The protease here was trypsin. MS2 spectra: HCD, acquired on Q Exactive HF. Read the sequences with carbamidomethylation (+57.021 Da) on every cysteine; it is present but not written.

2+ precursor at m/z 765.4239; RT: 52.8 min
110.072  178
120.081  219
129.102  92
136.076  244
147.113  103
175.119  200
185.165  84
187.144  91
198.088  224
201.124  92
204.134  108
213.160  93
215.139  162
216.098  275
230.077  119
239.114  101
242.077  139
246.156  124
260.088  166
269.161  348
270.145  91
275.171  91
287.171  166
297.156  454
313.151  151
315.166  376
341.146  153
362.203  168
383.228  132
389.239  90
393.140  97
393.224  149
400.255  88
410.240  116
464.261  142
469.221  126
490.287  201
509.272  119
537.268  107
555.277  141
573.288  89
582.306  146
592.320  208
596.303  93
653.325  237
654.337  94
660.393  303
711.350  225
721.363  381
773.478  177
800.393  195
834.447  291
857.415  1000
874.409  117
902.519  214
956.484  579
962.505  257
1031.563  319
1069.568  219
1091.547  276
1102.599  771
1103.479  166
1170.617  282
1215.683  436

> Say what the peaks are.
129.102  y1-H2O
147.113  y1
198.088  b3-H2O
216.098  b3
287.171  a4
297.156  b4-H2O
315.166  b4
389.239  y3
410.240  b5-H2O
490.287  y4
660.393  y6
773.478  y7
902.519  y8
1031.563  y9
1102.599  y10
1215.683  y11

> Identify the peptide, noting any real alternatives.
GGTVIAEEIGLTLEK, firm

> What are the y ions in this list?
y1, y3, y4, y6, y7, y8, y9, y10 and y11.

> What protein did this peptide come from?
Chaperonin GroEL (groEL, Q0KDR7), residues 297 to 311.

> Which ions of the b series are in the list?
b3 and b4.

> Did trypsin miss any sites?
The peptide contains none.